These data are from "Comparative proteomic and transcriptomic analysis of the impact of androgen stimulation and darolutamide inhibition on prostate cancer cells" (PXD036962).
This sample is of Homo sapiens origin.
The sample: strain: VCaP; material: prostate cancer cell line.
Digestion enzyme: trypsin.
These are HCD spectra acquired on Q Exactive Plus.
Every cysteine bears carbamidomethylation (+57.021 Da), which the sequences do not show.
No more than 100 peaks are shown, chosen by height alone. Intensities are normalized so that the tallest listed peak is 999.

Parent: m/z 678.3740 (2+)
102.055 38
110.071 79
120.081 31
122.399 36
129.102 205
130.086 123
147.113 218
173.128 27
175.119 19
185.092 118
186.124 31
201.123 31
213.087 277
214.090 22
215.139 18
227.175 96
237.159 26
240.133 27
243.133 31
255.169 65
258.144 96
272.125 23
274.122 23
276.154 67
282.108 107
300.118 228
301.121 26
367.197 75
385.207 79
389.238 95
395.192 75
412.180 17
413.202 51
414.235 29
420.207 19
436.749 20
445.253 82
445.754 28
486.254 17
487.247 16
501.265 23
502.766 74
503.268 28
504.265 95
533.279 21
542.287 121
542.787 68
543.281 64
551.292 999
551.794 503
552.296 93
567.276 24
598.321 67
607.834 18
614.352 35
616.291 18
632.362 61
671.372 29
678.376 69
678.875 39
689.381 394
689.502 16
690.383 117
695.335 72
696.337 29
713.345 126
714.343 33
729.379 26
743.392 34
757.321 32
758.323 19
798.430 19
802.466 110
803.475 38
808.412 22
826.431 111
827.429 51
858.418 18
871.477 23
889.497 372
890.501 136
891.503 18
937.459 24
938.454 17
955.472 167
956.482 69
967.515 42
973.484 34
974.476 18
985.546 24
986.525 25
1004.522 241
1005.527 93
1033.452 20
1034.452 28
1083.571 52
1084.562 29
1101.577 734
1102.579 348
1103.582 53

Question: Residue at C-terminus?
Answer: Lysine (K)

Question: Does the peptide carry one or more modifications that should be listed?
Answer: Yes. Modification(s): formylation on the N-terminus.

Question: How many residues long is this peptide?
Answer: 12 amino acid residues.

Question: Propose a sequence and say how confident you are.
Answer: [Formyl]-LIPDSIGKDIEK
Confidence in the match: probable

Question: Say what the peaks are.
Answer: [(551.292, "y10++"), (1101.577, "y10"), (551.794, "y10++ isotope"), (689.381, "y6"), (889.497, "y8"), (1102.579, "y10 isotope"), (213.087, "internal PD"), (1004.522, "y9"), (300.118, "internal PDS"), (147.113, "y1"), (129.102, "y1-H2O"), (890.501, "y8 isotope"), (130.086, "y1-NH3"), (542.287, "y10-H2O++"), (185.092, "internal PD-CO"), (690.383, "y6 isotope"), (802.466, "y7"), (282.108, "internal PDS-H2O"), (227.175, "a2"), (258.144, "y2-H2O"), (504.265, "y4"), (389.238, "y3"), (552.296, "y10++ 2nd isotope"), (1005.527, "y9 isotope"), (445.253, "y8++"), (502.766, "y9++"), (678.376, "parent++"), (542.787, "y10-H2O++ isotope"), (276.154, "y2"), (598.321, "internal PDSIGK"), (255.169, "b2"), (632.362, "y5"), (1103.582, "y10 2nd isotope"), (1083.571, "y10-H2O"), (413.202, "internal IPDS"), (967.515, "b9"), (678.875, "parent++ isotope"), (102.055, "imm E"), (803.475, "y7 isotope"), (614.352, "y5-H2O"), (243.133, "internal IE"), (186.124, "internal GK"), (201.123, "internal SI"), (414.235, "internal IGKD"), (671.372, "y6-H2O"), (445.754, "y8++ isotope"), (503.268, "y9++ isotope"), (173.128, "internal SI-CO"), (237.159, "b2-H2O"), (301.121, "internal PDS isotope"), (214.090, "internal PD isotope"), (891.503, "y8 2nd isotope"), (215.139, "internal IE-CO"), (607.834, "y11++"), (486.254, "y4-H2O")]

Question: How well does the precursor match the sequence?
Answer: Taking 678.3745 as the calculated m/z, the error equals -0.7 ppm.

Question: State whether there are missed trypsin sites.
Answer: The peptide has 1, after K8.

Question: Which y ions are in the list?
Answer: y1, y2, y3, y4, y5, y6, y7, y8, y9, y10 and y11.

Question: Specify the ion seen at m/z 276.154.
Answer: Assignment for m/z 276.154: y2, i.e. the last 2 residues (EK), charge 1+.